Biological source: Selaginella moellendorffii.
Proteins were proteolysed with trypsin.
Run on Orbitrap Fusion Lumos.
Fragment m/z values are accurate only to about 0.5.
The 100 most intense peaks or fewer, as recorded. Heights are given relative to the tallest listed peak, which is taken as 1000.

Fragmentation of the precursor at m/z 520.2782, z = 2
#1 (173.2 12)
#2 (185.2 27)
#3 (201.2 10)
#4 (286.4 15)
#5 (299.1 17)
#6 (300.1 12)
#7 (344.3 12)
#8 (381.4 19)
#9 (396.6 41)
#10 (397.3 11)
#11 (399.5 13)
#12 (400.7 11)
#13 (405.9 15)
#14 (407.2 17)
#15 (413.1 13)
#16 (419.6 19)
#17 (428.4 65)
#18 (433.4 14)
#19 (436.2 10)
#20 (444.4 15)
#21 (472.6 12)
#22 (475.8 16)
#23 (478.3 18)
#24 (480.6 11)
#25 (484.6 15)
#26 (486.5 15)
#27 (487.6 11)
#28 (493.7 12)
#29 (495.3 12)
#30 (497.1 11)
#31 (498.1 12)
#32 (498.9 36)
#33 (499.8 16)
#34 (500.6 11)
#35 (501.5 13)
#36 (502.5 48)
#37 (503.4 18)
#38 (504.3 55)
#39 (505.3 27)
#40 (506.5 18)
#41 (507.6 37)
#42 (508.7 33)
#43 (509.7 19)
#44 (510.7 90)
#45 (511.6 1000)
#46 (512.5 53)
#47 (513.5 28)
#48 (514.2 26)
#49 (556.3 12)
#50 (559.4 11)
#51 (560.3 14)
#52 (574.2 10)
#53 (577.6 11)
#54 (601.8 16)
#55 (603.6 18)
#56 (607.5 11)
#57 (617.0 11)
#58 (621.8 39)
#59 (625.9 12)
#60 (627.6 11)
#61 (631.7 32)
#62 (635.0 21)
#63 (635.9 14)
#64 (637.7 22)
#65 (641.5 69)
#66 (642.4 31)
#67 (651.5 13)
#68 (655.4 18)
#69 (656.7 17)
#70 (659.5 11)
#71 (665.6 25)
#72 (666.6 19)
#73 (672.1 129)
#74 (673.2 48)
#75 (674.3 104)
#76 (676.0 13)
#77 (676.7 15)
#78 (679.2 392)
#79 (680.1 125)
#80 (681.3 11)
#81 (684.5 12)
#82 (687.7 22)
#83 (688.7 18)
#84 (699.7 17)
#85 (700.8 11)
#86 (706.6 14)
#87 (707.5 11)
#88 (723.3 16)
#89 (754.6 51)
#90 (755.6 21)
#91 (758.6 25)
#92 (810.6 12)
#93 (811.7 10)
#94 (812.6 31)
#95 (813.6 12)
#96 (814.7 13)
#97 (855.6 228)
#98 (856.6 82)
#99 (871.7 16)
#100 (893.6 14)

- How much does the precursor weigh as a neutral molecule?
  The neutral mass is 1038.542 Da, from (m/z − 1.00728) × 2.

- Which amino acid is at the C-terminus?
  Lysine, written K.

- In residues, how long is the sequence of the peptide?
  The peptide is 9 residues long.

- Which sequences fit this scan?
  * ALTIYEAMK - probable

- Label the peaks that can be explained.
  185.2  b2
428.4  y7++
511.6  precursor-H2O++
641.5  y5
642.4  y5 M+1
754.6  y6
755.6  y6 M+1
855.6  y7
856.6  y7 M+1

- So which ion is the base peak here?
  m/z 511.6 is assigned as precursor-H2O++, that is, the whole peptide after loss of water.

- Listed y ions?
  y5, y6 and y7.

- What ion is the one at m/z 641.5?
  The peak at m/z 641.5 belongs to y5, i.e. the last 5 residues (YEAMK), charge 1+.

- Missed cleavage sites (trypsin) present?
  No missed cleavages.